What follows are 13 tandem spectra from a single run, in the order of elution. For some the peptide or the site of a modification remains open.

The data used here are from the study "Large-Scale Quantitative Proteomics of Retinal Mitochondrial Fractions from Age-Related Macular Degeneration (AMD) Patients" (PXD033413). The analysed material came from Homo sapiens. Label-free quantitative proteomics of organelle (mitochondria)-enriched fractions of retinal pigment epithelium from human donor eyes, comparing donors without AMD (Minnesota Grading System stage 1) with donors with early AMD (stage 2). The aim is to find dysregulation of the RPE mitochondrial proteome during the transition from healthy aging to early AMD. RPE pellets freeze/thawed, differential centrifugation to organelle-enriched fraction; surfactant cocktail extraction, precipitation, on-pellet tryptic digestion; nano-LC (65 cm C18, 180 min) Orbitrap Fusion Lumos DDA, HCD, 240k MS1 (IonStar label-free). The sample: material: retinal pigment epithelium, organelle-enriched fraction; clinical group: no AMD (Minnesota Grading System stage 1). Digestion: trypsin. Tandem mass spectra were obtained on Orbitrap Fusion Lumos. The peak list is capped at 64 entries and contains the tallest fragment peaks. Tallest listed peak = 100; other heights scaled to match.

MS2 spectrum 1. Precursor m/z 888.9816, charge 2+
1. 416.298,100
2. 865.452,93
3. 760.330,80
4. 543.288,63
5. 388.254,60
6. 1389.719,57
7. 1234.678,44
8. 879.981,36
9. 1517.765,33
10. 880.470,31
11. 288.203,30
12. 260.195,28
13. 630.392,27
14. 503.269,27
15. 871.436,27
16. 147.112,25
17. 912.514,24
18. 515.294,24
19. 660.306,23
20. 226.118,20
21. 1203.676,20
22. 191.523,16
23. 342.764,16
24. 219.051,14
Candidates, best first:
1. RKEEPPQPQLAN(+0.98)GALK [probable]
Mass error: -2.4 ppm; Source protein: GEL complex subunit OPTI (RAB5IF, Q9BUV8); Neutral mass: 1775.949 Da; Residues whose order the peaks leave open: R1-E4, P5-Q7, P8-N12, G13-A14
Annotation:
* 147.112 = y1
* 226.118 = internal PQ
* 260.195 = y2
* 388.254 = y4
* 515.294 = a4
* 543.288 = b4
* 865.452 = b7
* 879.981 = prec-H2O++
* 880.470 = prec-NH3++
* 912.514 = y9
* 1234.678 = y12
* 1389.719 = b12
* 1517.765 = b14

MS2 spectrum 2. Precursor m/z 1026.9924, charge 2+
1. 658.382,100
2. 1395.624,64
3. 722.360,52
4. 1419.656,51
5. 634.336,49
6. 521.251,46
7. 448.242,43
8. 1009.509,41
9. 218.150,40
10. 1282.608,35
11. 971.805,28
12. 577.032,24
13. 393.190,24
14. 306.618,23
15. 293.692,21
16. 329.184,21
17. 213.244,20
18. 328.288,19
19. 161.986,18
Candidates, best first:
1. PSHAQLHSDYMQPLTEAK [probable]
Mass error: -1.6 ppm; Source protein: Xaa-Pro aminopeptidase 3 (XPNPEP3, Q9NQH7); Neutral mass: 2051.970 Da; Residues whose order the peaks leave open: P1-A4, S8-Q12, P13-L14, T15-E16, A17-K18
Annotation:
* 218.150 = y2
* 329.184 = y3-H2O
* 393.190 = b4
* 448.242 = y4
* 521.251 = b5
* 634.336 = b6
* 658.382 = y6
* 1282.608 = y11
* 1395.624 = b12
* 1419.656 = y12

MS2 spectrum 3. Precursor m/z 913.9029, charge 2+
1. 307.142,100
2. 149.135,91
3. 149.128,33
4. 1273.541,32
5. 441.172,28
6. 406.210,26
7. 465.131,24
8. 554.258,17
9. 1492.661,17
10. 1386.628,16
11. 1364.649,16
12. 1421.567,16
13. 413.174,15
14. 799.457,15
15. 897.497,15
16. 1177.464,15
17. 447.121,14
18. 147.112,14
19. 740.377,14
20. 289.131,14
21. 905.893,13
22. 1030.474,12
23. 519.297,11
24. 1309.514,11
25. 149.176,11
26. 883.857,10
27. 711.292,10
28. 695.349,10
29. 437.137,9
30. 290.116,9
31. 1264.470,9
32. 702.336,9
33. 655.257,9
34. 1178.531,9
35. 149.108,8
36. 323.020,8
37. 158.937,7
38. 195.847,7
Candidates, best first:
1. SSEHINEGETAMLVC(+57.02)K with a sodium ion in place of a proton (+21.982 Da) (unlocalised) [probable]
Source protein: Basigin (BSG, P35613); Neutral mass: 1825.791 Da
Annotation:
* 147.112 = y1
* 289.131 = y2-H2O
* 290.116 = y2-NH3
* 307.142 = y2
* 406.210 = y3
* 413.174 = a4
* 441.172 = b4
* 519.297 = y4
* 554.258 = b5
* 711.292 = b13++
* 1030.474 = y9
* 1177.464 = b11
* 1273.541 = y11
* 1386.628 = y12

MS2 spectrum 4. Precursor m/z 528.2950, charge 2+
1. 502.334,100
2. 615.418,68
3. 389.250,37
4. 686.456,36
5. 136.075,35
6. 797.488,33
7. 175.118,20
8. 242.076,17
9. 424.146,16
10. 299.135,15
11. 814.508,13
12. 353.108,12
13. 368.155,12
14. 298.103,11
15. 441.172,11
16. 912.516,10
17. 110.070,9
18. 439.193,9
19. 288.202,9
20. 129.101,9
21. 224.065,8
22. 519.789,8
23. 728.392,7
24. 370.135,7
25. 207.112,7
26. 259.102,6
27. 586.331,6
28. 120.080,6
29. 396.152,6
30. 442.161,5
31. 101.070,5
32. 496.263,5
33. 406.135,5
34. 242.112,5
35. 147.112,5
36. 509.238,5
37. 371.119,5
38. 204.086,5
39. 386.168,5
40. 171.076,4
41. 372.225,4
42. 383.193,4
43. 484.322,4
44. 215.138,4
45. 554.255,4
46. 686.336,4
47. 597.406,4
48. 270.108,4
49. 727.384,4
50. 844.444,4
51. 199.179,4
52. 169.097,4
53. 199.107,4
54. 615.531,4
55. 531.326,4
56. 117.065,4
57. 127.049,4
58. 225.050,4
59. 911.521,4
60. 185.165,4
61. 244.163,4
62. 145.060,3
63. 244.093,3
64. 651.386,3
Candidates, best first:
1. GSD(-18.01)QAIITLR [uncertain]
2. GS(-18.01)DQAIITLR [outside chance]
Source protein: Basigin (BSG, P35613); Neutral mass: 1054.575 Da
Annotation (first sequence):
* 101.070 = Q immonium
* 117.065 = a2
* 127.049 = b2-H2O
* 145.060 = b2
* 175.118 = y1
* 215.138 = internal IT
* 224.065 = b3-H2O
* 242.076 = b3
* 288.202 = y2
* 353.108 = b4-NH3
* 370.135 = b4
* 372.225 = y3-NH3
* 389.250 = y3
* 424.146 = b5-NH3
* 441.172 = b5
* 484.322 = y4-H2O
* 502.334 = y4
* 554.255 = b6
* 597.406 = y5-H2O
* 615.418 = y5
* 686.456 = y6
* 797.488 = y7-NH3
* 814.508 = y7
* 911.521 = y8

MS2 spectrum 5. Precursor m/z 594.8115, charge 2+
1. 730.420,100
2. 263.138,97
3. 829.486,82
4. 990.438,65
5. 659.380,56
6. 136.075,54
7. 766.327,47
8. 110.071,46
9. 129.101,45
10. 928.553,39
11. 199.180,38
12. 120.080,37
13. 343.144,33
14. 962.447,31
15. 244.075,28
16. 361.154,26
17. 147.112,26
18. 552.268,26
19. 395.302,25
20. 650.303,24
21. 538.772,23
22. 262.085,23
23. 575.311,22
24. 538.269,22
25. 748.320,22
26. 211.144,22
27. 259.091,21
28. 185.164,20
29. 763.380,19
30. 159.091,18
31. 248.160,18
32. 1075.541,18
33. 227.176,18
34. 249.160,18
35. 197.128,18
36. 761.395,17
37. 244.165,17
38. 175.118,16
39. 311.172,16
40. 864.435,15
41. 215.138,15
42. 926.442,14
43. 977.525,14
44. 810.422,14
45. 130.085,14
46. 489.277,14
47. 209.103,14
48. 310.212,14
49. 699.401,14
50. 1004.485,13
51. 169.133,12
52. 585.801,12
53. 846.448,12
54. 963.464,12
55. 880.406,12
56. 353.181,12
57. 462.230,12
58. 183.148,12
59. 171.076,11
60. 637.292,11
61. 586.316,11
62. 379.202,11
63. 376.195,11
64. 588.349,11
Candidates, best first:
1. LIT(-18.01)LEEEMTK [probable]
Mass error: -2.0 ppm; Source protein: Protein disulfide-isomerase (P4HB, P07237); Neutral mass: 1187.608 Da; Residues whose order the peaks leave open: none
Annotation:
* 129.101 = y1-H2O
* 130.085 = y1-NH3
* 147.112 = y1
* 199.180 = a2
* 227.176 = b2
* 248.160 = y2
* 310.212 = b3
* 379.202 = y3
* 538.269 = y9++
* 538.772 = y9++ 13C
* 585.801 = prec-H2O++
* 748.320 = y6-H2O
* 766.327 = y6
* 810.422 = b7
* 962.447 = y8
* 1075.541 = y9

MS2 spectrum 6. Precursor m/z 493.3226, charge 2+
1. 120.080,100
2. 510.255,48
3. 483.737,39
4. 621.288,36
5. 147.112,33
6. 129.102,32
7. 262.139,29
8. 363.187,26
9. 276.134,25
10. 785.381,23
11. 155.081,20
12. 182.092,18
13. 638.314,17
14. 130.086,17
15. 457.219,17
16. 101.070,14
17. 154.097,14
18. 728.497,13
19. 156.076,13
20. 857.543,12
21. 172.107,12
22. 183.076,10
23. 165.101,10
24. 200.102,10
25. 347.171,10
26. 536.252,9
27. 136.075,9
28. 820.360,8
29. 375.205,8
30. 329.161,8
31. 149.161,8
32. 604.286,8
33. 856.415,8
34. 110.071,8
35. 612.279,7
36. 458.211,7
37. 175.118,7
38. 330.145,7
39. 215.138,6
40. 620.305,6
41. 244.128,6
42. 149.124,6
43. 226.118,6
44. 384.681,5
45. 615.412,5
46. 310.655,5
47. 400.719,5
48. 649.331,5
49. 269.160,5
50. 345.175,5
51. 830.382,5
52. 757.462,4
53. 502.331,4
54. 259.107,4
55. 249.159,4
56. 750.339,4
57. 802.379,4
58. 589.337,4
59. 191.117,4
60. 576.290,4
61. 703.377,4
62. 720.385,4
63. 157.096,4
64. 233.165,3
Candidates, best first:
1. KELLTLIR [probable]
Mass error: -2.6 ppm; Source protein: Peroxisomal acyl-coenzyme A oxidase 1 (ACOX1, Q15067); Neutral mass: 984.631 Da; Termini: one end was not made by the enzyme; Residues whose order the peaks leave open: T5-I7
Annotation:
* 175.118 = y1
* 502.331 = y4
* 615.412 = y5
* 728.497 = y6
* 857.543 = y7

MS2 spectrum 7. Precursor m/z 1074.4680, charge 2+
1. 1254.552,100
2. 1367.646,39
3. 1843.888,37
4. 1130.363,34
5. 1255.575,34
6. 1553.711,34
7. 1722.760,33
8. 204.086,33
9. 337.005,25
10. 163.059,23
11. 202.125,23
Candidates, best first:
1. SPSC(+57.02)YWLGEDQVTYSEAR [uncertain]
Neutral mass: 2146.921 Da
Annotation:
* 1254.552 = y11
* 1367.646 = y12
* 1553.711 = y13

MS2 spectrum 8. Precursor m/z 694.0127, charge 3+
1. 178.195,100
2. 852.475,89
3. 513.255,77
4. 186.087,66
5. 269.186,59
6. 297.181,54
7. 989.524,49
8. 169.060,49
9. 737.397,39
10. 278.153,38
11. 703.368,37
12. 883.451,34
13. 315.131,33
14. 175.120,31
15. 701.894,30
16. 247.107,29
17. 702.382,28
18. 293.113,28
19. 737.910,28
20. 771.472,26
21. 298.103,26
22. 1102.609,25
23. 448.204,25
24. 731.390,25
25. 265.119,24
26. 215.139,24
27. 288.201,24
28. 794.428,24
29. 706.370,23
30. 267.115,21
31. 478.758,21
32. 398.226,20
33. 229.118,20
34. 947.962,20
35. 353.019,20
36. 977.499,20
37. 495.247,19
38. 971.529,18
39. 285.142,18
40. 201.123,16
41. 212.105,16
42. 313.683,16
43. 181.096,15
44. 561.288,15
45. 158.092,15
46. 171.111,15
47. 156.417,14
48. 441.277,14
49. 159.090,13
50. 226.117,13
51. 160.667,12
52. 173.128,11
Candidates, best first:
1. GQEYEAGGSVIHPLNLHMK [probable]
Mass error: -2.2 ppm; Source protein: Prenylcysteine oxidase 1 (PCYOX1, Q9UHG3); Neutral mass: 2079.016 Da; Termini: one end was not made by the enzyme; Residues whose order the peaks leave open: G1-Q2, Y4-E5, G7-V10, P13-H17, M18-K19
Annotation:
* 158.092 = a2
* 169.060 = b2-NH3
* 186.087 = b2
* 278.153 = y2
* 298.103 = b3-NH3
* 315.131 = b3
* 701.894 = y13++
* 706.370 = internal PLNLHM
* 737.397 = y14++
* 852.475 = y7
* 883.451 = y16++
* 947.962 = y17++
* 989.524 = y8
* 1102.609 = y9

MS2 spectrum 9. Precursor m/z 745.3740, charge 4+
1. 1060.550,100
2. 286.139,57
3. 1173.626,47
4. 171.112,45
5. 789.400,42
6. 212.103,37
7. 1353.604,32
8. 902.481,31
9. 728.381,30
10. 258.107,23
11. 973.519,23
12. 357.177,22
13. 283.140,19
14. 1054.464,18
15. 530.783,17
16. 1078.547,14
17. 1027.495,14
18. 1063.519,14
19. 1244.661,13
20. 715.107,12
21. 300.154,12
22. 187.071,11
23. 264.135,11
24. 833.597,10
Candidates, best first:
1. VADALTNAVAHVDDMPNALSALSD(-18.01)LHAHK [outside chance]
2. VADALTNAVAHVDDMPNALSALS(-18.01)DLHAHK [outside chance]
Neutral mass: 2977.467 Da
Annotation (first sequence):
* 171.112 = b2
* 187.071 = internal AD
* 212.103 = internal PN
* 258.107 = internal ADA
* 283.140 = internal PNA
* 286.139 = b3
* 300.154 = internal DAL
* 357.177 = b4
* 530.783 = y10++
* 728.381 = y14++
* 789.400 = y7
* 902.481 = y8
* 973.519 = y9
* 1060.550 = y10
* 1173.626 = y11
* 1244.661 = y12

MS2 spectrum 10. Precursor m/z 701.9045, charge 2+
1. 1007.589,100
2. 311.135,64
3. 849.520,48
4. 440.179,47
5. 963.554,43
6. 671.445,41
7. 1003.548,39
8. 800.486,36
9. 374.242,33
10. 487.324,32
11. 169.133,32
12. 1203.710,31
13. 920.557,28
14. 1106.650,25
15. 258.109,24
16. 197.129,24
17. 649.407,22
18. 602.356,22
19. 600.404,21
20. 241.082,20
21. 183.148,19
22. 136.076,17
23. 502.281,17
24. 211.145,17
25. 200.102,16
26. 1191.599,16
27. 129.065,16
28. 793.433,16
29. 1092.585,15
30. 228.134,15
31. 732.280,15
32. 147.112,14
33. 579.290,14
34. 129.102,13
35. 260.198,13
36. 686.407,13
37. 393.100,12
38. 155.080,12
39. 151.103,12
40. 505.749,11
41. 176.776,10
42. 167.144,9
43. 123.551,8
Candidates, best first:
1. GAAPVSATVLTFLR [secure]
Mass error: -2.5 ppm; Source protein: Long-chain-fatty-acid--CoA ligase 1 (ACSL1, P33121); Neutral mass: 1401.794 Da; Termini: one end was not made by the enzyme; Residues whose order the peaks leave open: G1-A2, T8-V9, L10-R14
Annotation:
* 129.065 = b2
* 200.102 = b3
* 602.356 = y11++
* 649.407 = y5
* 849.520 = y7
* 920.557 = y8
* 1007.589 = y9
* 1106.650 = y10
* 1203.710 = y11

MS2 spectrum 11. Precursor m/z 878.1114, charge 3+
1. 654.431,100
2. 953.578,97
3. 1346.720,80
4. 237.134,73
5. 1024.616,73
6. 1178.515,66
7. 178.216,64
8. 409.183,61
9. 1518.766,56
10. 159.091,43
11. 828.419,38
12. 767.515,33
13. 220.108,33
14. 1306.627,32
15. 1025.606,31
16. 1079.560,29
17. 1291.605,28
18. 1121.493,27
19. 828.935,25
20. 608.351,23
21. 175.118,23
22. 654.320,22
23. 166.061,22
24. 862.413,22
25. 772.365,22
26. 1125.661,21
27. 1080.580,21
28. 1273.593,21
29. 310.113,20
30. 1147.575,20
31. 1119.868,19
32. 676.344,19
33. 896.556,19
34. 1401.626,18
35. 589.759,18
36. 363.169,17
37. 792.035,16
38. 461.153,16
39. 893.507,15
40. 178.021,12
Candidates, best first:
1. TFSH(+57.02)ELSDFGLESTAGEIPVVAIR [favoured]
2. TFSHE(+57.02)LSDFGLESTAGEIPVVAIR [outside chance]
Neutral mass: 2631.312 Da
Annotation (first sequence):
* 175.118 = y1
* 589.759 = b10++
* 654.431 = y6
* 767.515 = y7
* 772.365 = b6
* 896.556 = y8
* 953.578 = y9
* 1024.616 = y10
* 1121.493 = b9
* 1125.661 = y11
* 1178.515 = b10
* 1273.593 = b11-H2O
* 1291.605 = b11

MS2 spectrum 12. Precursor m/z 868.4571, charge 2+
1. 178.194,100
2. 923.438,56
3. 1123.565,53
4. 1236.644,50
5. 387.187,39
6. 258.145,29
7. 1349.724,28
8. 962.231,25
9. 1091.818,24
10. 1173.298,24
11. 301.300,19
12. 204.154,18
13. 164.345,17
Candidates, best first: no confident match
Neutral mass: 1734.900 Da

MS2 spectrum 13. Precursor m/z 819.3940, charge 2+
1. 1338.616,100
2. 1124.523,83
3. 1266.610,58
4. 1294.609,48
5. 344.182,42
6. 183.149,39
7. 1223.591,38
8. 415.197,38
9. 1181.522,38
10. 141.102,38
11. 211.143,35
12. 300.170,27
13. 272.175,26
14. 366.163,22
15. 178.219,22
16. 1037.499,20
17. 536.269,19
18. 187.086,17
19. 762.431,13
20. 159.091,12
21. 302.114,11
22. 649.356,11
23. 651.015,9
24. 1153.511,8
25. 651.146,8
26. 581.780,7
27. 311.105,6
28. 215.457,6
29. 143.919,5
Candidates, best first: no confident match
Neutral mass: 1636.773 Da